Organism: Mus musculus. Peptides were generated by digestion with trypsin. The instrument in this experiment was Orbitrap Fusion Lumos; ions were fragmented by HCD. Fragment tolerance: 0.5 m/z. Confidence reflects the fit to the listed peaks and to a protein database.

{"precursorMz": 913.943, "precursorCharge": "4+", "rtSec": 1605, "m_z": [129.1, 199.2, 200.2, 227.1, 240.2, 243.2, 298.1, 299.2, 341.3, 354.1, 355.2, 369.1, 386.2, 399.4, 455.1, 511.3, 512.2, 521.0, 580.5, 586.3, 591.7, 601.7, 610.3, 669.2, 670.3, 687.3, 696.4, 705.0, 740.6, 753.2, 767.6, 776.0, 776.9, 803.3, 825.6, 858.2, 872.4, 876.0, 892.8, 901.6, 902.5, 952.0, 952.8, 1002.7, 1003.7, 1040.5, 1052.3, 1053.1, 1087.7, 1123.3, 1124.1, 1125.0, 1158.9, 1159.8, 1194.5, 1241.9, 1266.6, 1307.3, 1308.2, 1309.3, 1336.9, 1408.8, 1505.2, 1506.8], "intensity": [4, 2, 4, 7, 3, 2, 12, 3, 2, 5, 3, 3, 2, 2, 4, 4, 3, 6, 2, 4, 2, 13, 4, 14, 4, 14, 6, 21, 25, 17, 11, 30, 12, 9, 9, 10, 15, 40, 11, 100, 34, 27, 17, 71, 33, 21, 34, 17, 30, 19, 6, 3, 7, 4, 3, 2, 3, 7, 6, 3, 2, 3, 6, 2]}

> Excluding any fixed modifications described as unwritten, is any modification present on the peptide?
None.

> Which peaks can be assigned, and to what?
753.2	y14++
901.6	y17++ +PVT
601.7	y17+++
952.0	y18++ +T
1002.7	y19++ +T
1052.3	y20++ +V
1087.7	y21++ +A
1307.3	y26++
200.2	b2+ +KA
586.3	b5+ +QEE
687.3	b6+ +T
1040.5	b9+ +PQQ
521.0	b9++
1266.6	b11+ +PE
1408.8	b13+ +AA
705.0	b13++
740.6	b14++ +A
776.0	b15++ +A
825.6	b16++ +V
876.0	b17++ +T
129.1	y1-H2O+
803.3	y7-H2O+ or y15++
892.8	y17-H2O++ or y17-NH3++
1123.3	y22++ or b22++

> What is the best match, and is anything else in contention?
KAQEETPQQPEAAAAVTTPVTPAGHSHPETNSNEK, probability 99%